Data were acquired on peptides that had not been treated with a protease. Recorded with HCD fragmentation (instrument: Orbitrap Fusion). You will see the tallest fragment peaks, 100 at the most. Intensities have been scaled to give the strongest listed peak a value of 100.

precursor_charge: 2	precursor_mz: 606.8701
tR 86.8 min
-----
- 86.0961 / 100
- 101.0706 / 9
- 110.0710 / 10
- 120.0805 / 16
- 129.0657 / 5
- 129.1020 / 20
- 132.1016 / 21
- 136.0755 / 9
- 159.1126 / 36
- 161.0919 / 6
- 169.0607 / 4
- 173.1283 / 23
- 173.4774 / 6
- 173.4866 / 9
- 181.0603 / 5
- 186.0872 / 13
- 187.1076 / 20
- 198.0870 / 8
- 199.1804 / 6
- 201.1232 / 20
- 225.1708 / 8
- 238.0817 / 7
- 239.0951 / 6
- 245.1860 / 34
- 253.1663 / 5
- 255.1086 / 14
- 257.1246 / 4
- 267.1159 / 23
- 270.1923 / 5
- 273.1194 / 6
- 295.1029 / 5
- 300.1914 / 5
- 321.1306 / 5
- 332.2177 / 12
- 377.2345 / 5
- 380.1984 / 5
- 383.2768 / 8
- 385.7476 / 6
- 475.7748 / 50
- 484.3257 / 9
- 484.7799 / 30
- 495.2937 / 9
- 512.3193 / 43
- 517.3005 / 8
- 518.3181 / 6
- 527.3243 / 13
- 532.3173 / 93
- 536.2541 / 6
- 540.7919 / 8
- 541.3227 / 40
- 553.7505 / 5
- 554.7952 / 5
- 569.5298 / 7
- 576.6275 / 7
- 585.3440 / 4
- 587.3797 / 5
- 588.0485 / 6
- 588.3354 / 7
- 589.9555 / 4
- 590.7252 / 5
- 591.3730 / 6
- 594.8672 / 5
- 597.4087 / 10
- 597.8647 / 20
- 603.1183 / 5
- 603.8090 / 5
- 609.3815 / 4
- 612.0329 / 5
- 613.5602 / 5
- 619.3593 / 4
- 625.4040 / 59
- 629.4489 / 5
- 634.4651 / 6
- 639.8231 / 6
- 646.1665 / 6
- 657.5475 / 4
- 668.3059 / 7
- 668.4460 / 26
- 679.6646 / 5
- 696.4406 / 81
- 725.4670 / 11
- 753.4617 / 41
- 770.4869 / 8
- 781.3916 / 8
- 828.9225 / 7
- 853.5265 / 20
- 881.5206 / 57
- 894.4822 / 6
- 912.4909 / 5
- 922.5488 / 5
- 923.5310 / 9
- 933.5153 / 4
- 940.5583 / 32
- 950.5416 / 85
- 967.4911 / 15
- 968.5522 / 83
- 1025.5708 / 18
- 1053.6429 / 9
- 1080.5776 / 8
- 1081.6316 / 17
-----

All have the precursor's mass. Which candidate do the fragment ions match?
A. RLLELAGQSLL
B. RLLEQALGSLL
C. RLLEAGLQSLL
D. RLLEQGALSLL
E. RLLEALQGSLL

Candidate A: RLLELAGQSLL.

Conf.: 99%
What each peak is: 86.0961 [L/I immonium], 101.0706 [Q immonium], 129.0657 [AG internal], 132.1016 [y1], 173.1283 [SL-CO internal], 186.0872 [GQ internal], 201.1232 [SL internal], 245.1860 [y2], 253.1663 [b2-NH3], 255.1086 [GQS-H2O internal], 257.1246 [AGQ internal], 270.1923 [b2], 273.1194 [GQS internal], 332.2177 [y3], 377.2345 [b7 2+], 383.2768 [b3], 475.7748 [b9-H2O 2+], 484.3257 [a4], 484.7799 [b9 2+], 495.2937 [b4-NH3], 512.3193 [b4], 517.3005 [y5], 532.3173 [b10-H2O 2+], 541.3227 [b10 2+], 588.3354 [y6], 597.4087 [a5], 597.8647 [precursor-H2O 2+], 625.4040 [b5], 668.4460 [a6], 696.4406 [b6], 725.4670 [a7], 753.4617 [b7], 853.5265 [a8], 881.5206 [b8], 940.5583 [a9], 950.5416 [b9-H2O], 968.5522 [b9], 1053.6429 [a10], 1081.6316 [b10]